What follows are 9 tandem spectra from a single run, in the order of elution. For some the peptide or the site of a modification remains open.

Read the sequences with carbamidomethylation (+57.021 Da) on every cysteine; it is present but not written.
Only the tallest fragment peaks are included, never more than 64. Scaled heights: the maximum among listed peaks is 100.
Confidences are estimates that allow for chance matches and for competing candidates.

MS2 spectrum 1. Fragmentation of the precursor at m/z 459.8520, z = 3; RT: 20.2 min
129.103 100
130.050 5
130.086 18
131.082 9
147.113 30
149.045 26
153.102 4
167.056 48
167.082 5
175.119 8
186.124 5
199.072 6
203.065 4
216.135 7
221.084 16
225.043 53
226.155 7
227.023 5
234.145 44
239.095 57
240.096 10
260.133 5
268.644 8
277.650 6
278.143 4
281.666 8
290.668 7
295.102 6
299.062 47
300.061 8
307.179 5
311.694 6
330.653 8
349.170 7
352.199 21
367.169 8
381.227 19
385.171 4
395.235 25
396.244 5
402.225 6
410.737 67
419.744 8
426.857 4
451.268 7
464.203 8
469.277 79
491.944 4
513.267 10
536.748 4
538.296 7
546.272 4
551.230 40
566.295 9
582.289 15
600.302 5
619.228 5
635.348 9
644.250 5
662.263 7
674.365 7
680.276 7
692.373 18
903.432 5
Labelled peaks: 147.113 y1 +K, 234.145 y2 +S, 349.170 y3 +D, 464.203 y4 +D, 551.230 y5 +S, 680.276 y6 +E, 216.135 b2 +KS, 129.103 y1-18, 130.086 y1-17, 662.263 y6-18, 240.096 b4-17^2, 513.267 b5-98, 600.302 b6-98
Putative peptide: KSLS(+79.97)DSESDDSK 0.40; else KSLSDS(+79.97)ESDDSK 0.30; else KS(+79.97)LSDSESDDSK 0.25
The peaks do not settle the modification site.

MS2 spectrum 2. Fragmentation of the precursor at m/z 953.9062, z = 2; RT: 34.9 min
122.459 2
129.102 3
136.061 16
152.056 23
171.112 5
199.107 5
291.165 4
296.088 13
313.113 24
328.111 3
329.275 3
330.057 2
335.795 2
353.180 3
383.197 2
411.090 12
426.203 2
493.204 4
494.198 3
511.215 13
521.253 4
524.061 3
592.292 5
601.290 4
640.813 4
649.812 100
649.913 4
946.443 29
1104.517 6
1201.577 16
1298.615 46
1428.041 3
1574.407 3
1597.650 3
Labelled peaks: 291.165 y3 +GSK, 521.253 y5 +TE, 592.292 y6 +A, 946.443 y9 +PQE, 1104.517 y11 +SA, 601.290 y12^2 +P, 1298.615 y13 +P, 649.812 y13^2, 411.090 b3 +S(+79.97)QD, 129.102 y1-18, 640.813 y13-18^2, 313.113 b3-98, 511.215 b5-98, 171.112 int(PT-28), 199.107 int(PT), 353.180 int(PPSA)
Putative peptide: S(+79.97)QDPTPPSAPQEATEGSK 0.90
Modifications: phosphorylation on S1 | Bond coverage: 8 of 17

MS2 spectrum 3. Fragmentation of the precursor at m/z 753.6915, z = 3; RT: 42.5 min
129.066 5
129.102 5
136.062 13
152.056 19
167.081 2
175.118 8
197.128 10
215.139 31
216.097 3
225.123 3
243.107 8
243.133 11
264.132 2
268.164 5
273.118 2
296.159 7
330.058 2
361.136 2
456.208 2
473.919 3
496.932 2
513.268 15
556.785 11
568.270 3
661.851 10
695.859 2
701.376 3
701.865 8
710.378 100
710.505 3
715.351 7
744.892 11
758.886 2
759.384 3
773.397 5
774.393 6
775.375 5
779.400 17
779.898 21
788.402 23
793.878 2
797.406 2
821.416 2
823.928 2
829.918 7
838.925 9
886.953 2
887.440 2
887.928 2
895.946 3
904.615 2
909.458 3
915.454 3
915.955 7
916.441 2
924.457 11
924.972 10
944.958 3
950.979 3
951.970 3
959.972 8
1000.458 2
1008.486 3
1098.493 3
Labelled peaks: 175.118 y1 +R, 715.351 y6, 513.268 y9^2 +PGR, 556.785 y10^2 +S, 661.851 y12^2 +PL, 710.378 y13^2 +P, 793.878 y14^2 +S(+79.97), 243.133 b2 +EL, 701.376 y13-18^2, 701.865 y13-17^2, 744.892 y14-98^2, 788.402 y15-98^2, 838.925 y16-98^2, 895.946 y17-98^2, 924.457 y18-98^2, 959.972 y19-98^2, 1000.458 y19-17^2, 225.123 b2-18, 296.159 b3-18, 568.270 b6-18, 215.139 a2, 129.066 int(AG), 216.097 int(NT), 243.107 int(AGN), 273.118 int(GNT)
Putative peptide: ELAGNTSS(+79.97)PPLSPGRPSPMQR 0.99
Modifications: phosphorylation on S8 | Bond coverage: 8 of 20

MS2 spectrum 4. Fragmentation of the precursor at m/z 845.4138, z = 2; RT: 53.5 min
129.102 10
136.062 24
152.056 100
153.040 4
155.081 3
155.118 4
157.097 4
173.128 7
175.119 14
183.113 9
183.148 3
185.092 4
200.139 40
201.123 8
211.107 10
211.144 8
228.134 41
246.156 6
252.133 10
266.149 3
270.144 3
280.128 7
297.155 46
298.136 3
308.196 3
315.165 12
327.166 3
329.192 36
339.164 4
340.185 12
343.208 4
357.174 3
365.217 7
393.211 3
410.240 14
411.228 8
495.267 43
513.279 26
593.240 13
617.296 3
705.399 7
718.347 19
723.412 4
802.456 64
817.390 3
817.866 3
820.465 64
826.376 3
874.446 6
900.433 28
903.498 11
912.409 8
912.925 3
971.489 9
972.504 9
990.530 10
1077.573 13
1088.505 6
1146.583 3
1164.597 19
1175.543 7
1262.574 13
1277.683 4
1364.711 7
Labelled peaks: 175.119 y1 +R, 329.192 y3 +PG, 593.240 y5 +PS(+79.97), 900.433 y8 +PPL, 1088.505 y10 +ST, 1175.543 y11 +S, 1262.574 y12 +S, 228.134 b2 +NL, 315.165 b3 +S, 495.267 y5-98, 705.399 y7-98, 802.456 y8-98, 903.498 y9-98, 990.530 y10-98, 1077.573 y11-98, 1164.597 y12-98, 1277.683 y13-98, 1364.711 y14-98, 211.107 b2-17, 297.155 b3-18, 298.136 b3-17, 410.240 b4-18, 200.139 a2, 155.081 int(PG), 173.128 int(LS-28), 183.113 int(LS-18), 183.148 int(PL-28), 201.123 int(LS), 211.144 int(PL), 308.196 int(PPL)
Putative peptide: NLSLSSSTPPLPS(+79.97)PGR 0.95
Modifications: phosphorylation on S13 | Bond coverage: 9 of 15

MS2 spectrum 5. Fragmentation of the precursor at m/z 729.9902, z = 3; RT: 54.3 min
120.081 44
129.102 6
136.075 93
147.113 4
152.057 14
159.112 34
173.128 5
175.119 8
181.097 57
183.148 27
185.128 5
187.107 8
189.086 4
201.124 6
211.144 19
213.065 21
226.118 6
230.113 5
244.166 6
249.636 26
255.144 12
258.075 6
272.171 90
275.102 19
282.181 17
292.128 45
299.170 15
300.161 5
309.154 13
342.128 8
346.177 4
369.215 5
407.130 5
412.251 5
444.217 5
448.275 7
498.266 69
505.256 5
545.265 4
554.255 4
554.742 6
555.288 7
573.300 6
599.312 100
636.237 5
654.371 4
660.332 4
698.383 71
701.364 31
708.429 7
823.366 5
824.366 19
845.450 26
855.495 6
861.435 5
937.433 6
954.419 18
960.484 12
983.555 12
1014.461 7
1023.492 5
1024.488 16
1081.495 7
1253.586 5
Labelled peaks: 175.119 y1 +R, 272.171 y2 +P, 498.266 y4 +PE, 249.636 y4^2, 599.312 y5 +T, 300.161 y5^2, 698.383 y6 +V, 845.450 y7 +F, 960.484 y8 +D, 292.128 b2 +YQ, 573.300 b5 +PLA, 660.332 b6 +S, 255.144 y2-17, 275.102 b2-17, 555.288 b5-18, 173.128 int(VT-28), 183.148 int(PL-28), 185.128 int(LA), 189.086 int(ST), 201.124 int(VT), 211.144 int(PL), 226.118 int(QP), 282.181 int(PLA), 369.215 int(PLAS), 120.081 immonium F, 136.075 immonium Y
Putative peptide: YQPLASTAS(+79.97)DNDFVTPEPR 0.75; else YQPLAST(+79.97)ASDNDFVTPEPR 0.20
The peaks do not settle the modification site.

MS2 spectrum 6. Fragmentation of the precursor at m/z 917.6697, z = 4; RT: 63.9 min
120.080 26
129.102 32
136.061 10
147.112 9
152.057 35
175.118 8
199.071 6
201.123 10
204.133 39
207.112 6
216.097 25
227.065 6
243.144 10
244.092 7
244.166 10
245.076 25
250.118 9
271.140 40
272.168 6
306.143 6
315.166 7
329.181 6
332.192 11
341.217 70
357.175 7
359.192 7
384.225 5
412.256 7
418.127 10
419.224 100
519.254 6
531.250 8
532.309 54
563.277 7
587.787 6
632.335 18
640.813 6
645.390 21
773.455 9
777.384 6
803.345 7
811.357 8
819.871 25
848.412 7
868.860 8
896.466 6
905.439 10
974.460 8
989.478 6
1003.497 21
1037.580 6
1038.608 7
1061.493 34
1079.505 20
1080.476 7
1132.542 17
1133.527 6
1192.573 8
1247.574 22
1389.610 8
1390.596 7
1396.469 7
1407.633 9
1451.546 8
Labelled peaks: 147.112 y1 +K, 204.133 y2 +G, 332.192 y3 +Q, 419.224 y4 +S, 532.309 y5 +L, 645.390 y6 +I, 773.455 y7 +Q, 1003.497 y9 +DD, 1132.542 y10 +E, 1247.574 y11 +D, 519.254 b4, 632.335 b5 +L, 848.412 b7 +SE, 905.439 b8 +G, 1079.505 b10 +SS, 1192.573 b11 +I, 1390.596 b25^2, 129.102 y1-18, 315.166 y3-17, 974.460 b9-18, 1061.493 b10-18, 531.250 b10-18^2, 587.787 b11-18^2, 201.123 int(LS), 216.097 int(SQ), 227.065 int(ED-18), 244.092 int(QD), 245.076 int(ED), 306.143 int(SFA), 329.181 int(QLS), 357.175 int(QDL), 120.080 immonium F
Putative peptide: KFQDLSEGSSIS(+79.97)QLSFAEDISADEDDQILSQGK 0.35; else KFQDLSEGSSISQLS(+79.97)FAEDISADEDDQILSQGK 0.30; else KFQDLSEGSSISQLSFAEDIS(+79.97)ADEDDQILSQGK 0.15; else KFQDLSEGS(+79.97)SISQLSFAEDISADEDDQILSQGK 0.15
The peaks do not settle the modification site.

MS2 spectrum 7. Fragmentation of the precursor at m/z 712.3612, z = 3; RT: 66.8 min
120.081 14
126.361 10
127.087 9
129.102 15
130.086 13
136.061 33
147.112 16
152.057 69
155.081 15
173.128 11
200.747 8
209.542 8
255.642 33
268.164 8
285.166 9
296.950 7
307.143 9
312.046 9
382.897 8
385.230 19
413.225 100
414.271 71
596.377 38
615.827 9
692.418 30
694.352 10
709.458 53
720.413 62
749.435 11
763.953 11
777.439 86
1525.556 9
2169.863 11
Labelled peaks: 147.112 y1 +K, 414.271 y4 +PGL, 694.352 y6 +S(+79.97)L, 285.166 b2 +RQ, 413.225 b3 +Q, 255.642 b4^2 +P, 720.413 b6 +PL, 777.439 b7 +G, 129.102 y1-18, 130.086 y1-17, 596.377 y6-98, 709.458 y7-98, 615.827 b12-98^2, 385.230 a3, 692.418 a6, 749.435 a7, 127.087 int(GP-28), 155.081 int(GP), 268.164 int(PLG)
Putative peptide: RQQPPLGPS(+79.97)SSLLS(+79.97)LPGLK 0.35; else RQQPPLGPSS(+79.97)SLLS(+79.97)LPGLK 0.35; else RQQPPLGPSSS(+79.97)LLS(+79.97)LPGLK 0.25
The peaks do not settle the modification site.

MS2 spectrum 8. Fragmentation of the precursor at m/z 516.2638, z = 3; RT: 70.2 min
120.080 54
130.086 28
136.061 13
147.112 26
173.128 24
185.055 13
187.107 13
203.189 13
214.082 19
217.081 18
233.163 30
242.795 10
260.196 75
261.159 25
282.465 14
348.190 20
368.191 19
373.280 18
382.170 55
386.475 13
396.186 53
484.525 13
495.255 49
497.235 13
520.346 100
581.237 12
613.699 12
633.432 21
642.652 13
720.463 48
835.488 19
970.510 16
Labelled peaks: 147.112 y1 +K, 260.196 y2 +L, 373.280 y3 +I, 520.346 y4 +F, 633.432 y5 +L, 720.463 y6 +S, 835.488 y7 +D, 187.107 b2 +VS, 130.086 y1-17, 217.081 int(TD), 233.163 int(LF-28), 261.159 int(LF), 348.190 int(SLF), 120.080 immonium F
Putative peptide: VSS(+79.97)SGLTDSLFILK 0.45; else VSSS(+79.97)GLTDSLFILK 0.40; else VSSSGLT(+79.97)DSLFILK 0.15
The peaks do not settle the modification site.

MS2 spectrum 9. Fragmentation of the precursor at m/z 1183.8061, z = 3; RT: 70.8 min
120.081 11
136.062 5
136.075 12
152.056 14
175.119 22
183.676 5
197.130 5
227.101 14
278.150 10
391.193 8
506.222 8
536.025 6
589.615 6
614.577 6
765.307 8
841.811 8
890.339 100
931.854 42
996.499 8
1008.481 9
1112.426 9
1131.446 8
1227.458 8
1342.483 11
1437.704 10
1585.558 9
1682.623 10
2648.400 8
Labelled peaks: 175.119 y1 +R, 391.193 y3 +SE, 506.222 y4 +D, 765.307 y6 +CV, 1112.426 y9 +SME, 1227.458 y10 +D, 1342.483 y11 +D, 1585.558 y13 +DQ, 1682.623 y14 +P, 841.811 y14^2, 890.339 y15^2 +P, 1131.446 b9, 931.854 y16-98^2, 120.081 immonium F, 136.075 immonium Y
Putative peptide: YFDEEFTAQMITIT(+79.97)PPDQDDSMECVDSER 0.75; else YFDEEFTAQMIT(+79.97)ITPPDQDDSMECVDSER 0.10
The peaks do not settle the modification site.

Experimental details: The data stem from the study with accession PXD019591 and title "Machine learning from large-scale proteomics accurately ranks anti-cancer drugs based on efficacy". Species sampled: Homo sapiens. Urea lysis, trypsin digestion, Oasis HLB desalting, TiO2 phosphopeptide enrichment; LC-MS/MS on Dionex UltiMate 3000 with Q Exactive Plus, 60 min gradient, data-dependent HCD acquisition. Experimental condition: material: cancer cell line. enzyme=trypsin. The instrument was Q Exactive Plus, and the fragmentation method was HCD.